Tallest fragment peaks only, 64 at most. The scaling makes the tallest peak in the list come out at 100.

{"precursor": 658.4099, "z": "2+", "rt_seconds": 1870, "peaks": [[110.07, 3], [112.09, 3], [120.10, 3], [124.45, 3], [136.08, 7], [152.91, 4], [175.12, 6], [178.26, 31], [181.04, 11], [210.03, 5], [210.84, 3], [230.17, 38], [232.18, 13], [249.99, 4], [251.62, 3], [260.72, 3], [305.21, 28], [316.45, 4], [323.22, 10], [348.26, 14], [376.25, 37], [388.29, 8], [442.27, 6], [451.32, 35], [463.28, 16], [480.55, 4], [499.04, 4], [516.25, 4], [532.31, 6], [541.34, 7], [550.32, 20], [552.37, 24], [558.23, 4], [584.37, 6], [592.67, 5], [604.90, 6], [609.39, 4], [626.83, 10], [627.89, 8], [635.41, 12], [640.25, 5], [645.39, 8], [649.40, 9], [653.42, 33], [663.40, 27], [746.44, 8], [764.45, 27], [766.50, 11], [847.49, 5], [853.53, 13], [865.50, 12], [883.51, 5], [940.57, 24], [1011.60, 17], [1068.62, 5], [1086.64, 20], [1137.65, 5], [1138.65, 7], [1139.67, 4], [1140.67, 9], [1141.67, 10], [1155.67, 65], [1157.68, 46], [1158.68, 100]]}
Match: [TMTpro]-ASSLTTK[TMTpro] - 99%
Formula: C45[13C]14H104N10[15N]4O18
Precursor error: +3.7 ppm
Share of listed intensity explained: 41%
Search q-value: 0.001
Protein: Cytochrome b-c1 complex subunit 2, mitochondrial (Uqcrc2, Q9DB77)
Position in protein: 86-92
Taxon: Mus musculus
Neutral mass: 1314.805 Da
Specificity: one end was not made by the enzyme
Stretches of unproven order: none
Peak annotations: 376.25 -> b1, 451.32 -> y1, 653.42 -> y3, 305.21 -> cleaved tag, 663.40 -> b4, 764.45 -> b5, 552.37 -> y2, 940.57 -> y6, 550.32 -> b3, 463.28 -> b2, 348.26 -> a1, 853.53 -> y5, 635.41 -> y3-H2O, 865.50 -> b6, 766.50 -> y4, 649.40 -> precursor-H2O^2, 645.39 -> b4-H2O, 746.44 -> b5-H2O, 532.31 -> b3-H2O, 847.49 -> b6-H2O

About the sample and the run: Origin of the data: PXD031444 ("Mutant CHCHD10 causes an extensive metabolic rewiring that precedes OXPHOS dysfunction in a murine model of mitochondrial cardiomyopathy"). The sample originates from Mus musculus. Conditions of this sample: material: heart. Enzyme: trypsin. Tandem mass spectra were obtained on Orbitrap Fusion Lumos by means of HCD fragmentation.